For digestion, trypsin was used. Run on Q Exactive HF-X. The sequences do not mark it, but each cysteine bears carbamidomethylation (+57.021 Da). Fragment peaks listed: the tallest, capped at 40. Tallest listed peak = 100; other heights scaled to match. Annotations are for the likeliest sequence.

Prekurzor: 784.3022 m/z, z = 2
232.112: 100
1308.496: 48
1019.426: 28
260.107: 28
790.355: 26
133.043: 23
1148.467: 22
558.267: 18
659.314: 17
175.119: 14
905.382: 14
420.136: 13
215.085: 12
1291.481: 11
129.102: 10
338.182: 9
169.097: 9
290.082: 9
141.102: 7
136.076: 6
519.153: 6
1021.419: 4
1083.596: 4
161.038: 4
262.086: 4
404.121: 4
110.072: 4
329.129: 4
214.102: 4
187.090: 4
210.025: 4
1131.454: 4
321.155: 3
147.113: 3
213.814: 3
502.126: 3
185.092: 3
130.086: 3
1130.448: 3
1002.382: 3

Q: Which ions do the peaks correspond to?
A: y(1) (175.119), y(2) (338.182), y(4) (558.267), y(5) (659.314), y(6) (790.355), y(7) (905.382), y(8) (1019.426), y(9) (1148.467), y(10) (1308.496), b(2) (260.107), b(3) (420.136), y(2)-NH3 (321.155), y(9)-H2O (1130.448), y(10)-NH3 (1291.481), a(1) (133.043), a(2) (232.112), internal CE-CO (262.086), internal CE (290.082), internal CEN (404.121), internal CEND (519.153), Imm-Y (136.076), y(9)-H2O 13C (1131.454)

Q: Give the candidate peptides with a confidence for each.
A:
1. CVCENDMTGYYR 0.99